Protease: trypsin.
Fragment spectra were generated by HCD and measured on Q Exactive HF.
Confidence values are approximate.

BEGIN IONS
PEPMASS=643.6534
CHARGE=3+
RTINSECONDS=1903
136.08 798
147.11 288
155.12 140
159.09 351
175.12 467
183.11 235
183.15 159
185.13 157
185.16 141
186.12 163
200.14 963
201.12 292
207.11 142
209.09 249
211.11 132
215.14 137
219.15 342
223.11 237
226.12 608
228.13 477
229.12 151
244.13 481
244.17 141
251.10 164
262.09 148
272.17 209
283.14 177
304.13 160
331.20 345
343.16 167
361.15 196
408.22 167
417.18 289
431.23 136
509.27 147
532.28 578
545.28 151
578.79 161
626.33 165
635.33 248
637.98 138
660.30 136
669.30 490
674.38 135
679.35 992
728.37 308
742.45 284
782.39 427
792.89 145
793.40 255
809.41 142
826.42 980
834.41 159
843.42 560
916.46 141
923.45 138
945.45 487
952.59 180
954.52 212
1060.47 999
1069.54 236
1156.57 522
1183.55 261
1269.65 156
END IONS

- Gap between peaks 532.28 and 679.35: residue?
  With a residue mass of 147.07, phenylalanine (F) matches the gap of 147.07.

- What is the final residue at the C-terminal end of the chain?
  Arginine (R)

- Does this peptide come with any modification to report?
  The answer is no.

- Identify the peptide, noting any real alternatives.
  DKTEWISDKFFTQQR
Match confidence: near certain

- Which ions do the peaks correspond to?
  m/z 679.35: y(5)
m/z 826.42: y(6)
m/z 226.12: b(2)-H2O
m/z 532.28: y(4)
m/z 843.42: y(13)^2
m/z 1156.57: y(9)
m/z 244.13: b(2)
m/z 175.12: y(1)
m/z 159.09: W immonium
m/z 728.37: y(11)^2
m/z 201.12: internal IS
m/z 417.18: internal TEW
m/z 635.33: y(10)^2
m/z 1069.54: y(8)
m/z 183.11: internal IS-H2O
m/z 954.52: y(7)
m/z 626.33: y(10)-H2O^2
m/z 578.79: y(9)^2
m/z 834.41: y(13)-H2O^2
m/z 1269.65: y(10)
m/z 792.89: y(12)^2
m/z 637.98: parent-NH3^3
m/z 431.23: y(3)
m/z 660.30: b(5)

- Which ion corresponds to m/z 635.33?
  Ion y(10)^2 is the peak at m/z 635.33: the last 10 residues (ISDKFFTQQR), charge 2+.